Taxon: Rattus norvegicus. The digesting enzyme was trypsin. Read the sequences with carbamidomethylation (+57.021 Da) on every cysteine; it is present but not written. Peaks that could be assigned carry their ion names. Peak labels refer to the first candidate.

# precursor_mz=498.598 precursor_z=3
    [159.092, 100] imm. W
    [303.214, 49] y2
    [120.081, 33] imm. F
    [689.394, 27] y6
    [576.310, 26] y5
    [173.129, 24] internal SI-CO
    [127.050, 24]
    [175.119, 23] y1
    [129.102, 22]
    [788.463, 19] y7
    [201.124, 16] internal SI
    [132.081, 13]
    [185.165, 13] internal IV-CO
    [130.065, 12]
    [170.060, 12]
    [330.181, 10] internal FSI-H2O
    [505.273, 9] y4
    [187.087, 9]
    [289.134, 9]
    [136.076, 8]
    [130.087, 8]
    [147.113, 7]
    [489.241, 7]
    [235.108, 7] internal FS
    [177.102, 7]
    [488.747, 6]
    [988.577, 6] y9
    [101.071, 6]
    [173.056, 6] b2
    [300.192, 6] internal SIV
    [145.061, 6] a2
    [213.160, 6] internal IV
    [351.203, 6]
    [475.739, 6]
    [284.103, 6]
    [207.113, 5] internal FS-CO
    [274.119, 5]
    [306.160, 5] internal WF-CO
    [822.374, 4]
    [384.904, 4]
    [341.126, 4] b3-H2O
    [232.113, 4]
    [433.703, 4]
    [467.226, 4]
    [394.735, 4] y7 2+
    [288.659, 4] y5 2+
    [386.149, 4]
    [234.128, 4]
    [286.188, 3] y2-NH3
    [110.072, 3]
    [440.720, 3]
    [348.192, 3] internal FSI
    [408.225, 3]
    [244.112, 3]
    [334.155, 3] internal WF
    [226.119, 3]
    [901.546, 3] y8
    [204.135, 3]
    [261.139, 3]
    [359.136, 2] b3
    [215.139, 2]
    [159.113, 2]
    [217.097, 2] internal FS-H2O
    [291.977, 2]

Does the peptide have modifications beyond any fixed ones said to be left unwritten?
The answer is no.

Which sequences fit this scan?
GDWFSIVLASDKR - 0.99

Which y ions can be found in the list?
y1, y2, y4, y5, y6, y7, y8 and y9.

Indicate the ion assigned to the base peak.
For m/z 159.092, the assignment is imm. W: the immonium ion of tryptophan.

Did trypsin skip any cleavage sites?
1; cleavage was missed after K12.

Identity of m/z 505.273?
At m/z 505.273: y4, corresponding to the last 4 residues (SDKR), charge 1+.